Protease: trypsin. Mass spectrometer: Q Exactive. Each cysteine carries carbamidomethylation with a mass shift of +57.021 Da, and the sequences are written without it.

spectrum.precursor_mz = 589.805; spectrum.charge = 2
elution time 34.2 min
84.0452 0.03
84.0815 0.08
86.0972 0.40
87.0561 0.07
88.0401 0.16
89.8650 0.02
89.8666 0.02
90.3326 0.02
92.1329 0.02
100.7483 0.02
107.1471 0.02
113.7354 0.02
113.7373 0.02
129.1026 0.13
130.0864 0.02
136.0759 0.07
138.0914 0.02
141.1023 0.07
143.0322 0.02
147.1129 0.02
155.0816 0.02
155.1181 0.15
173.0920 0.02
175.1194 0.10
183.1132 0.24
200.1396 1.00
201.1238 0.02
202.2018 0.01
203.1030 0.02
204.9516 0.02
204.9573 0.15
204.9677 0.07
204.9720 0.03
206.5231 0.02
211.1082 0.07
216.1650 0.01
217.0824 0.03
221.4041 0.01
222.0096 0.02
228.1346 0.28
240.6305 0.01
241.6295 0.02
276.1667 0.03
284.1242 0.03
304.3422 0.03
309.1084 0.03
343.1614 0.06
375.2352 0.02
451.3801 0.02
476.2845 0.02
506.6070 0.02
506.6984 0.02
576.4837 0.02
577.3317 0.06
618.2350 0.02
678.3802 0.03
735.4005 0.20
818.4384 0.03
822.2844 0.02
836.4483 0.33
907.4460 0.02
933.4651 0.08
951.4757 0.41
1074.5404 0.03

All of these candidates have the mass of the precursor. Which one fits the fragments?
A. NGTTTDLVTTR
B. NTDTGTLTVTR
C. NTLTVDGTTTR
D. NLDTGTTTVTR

Pick D, NLDTGTTTVTR. The b and y ion matches total 3 for A, 4 for B, 2 for C and 11 for D.

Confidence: 99%
Ion assignments:
86.0972	imm L/I
87.0561	a1
88.0401	imm D
175.1194	y1
183.1132	internal-TV-H2O
200.1396	a2
201.1238	internal-TV
203.1030	internal-TT
211.1082	b2-NH3
217.0824	internal-DT
228.1346	b2
276.1667	y2
343.1614	b3
375.2352	y3
476.2845	y4
577.3317	y5
678.3802	y6
735.4005	y7
818.4384	y8-H2O
836.4483	y8
933.4651	y9-H2O
951.4757	y9